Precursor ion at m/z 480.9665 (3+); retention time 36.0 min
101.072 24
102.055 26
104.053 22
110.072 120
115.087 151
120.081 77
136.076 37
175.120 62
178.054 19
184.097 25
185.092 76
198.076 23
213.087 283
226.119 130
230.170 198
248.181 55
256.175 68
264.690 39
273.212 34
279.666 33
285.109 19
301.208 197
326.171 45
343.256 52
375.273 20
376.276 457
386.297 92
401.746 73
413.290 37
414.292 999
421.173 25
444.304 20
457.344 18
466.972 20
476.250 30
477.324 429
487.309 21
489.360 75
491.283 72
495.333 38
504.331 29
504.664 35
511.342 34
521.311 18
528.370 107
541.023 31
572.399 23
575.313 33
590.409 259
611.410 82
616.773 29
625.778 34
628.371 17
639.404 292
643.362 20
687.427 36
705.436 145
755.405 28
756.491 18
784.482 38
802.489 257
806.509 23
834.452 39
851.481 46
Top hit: [+229.1629]-ALQPPVTEK[+229.1629] (high, 85%) or [+229.1629]-ALPQPVTEK[+229.1629] (very low, 10%)
Two adjacent residues could be the other way round.
Explained intensity: 52% | Backbone bonds with an ion: 5 of 8 | Source protein: Nucleoporin 214 (Nup214, D4ACK1) | Protein's organism: Rattus norvegicus | Observed mass: 1439.878 Da
Fragment ions (best match):
* 101.072 = immonium Q
* 102.055 = immonium E
* 226.119 = int QP
* 230.170 = cleaved tag
* 273.212 = a1
* 301.208 = b1
* 376.276 = y1
* 386.297 = a2
* 401.746 = y5(2+)
* 414.292 = b2
* 487.309 = y2-18
* 611.410 = a4
* 639.404 = b4
* 687.427 = y4-18
* 705.436 = y4
* 784.482 = y5-18
* 802.489 = y5

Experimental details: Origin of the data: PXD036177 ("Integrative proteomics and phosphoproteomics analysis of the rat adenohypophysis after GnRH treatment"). The sample was prepared from Rattus norvegicus. Experimental condition: material: adenohypophysis; multiplexed conditions: negative control and GnRH (gonadorelin) treated. Digestion: trypsin. Instrument: Q Exactive HF; fragmentation: HCD.